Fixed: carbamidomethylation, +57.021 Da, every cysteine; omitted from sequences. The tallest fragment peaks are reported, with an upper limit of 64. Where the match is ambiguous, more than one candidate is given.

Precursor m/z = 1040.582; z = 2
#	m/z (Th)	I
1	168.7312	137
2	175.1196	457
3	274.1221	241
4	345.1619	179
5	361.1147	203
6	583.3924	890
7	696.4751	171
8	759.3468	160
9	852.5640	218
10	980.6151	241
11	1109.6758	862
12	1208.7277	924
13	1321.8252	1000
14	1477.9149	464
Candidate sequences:
1. LCAEEGVIVEQGVLPLVVR (very strong, 99%)
Modified residues: only the fixed ones
Elemental formula: C92H158N24O28S
Matched intensity: 94%
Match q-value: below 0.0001
Marked peaks: {"175.1196": "y(1)", "583.3924": "y(5)", "696.4751": "y(6)", "852.5640": "y(8)", "980.6151": "y(9)", "1109.6758": "y(10)", "1208.7277": "y(11)", "1321.8252": "y(12)", "1477.9149": "y(14)", "274.1221": "b(2)", "345.1619": "b(3)", "759.3468": "b(7)"}

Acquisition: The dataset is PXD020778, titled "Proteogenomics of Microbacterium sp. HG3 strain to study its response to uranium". Derived from Microbacterium sp. Proteins were proteolysed with trypsin. Acquired on Q Exactive HF.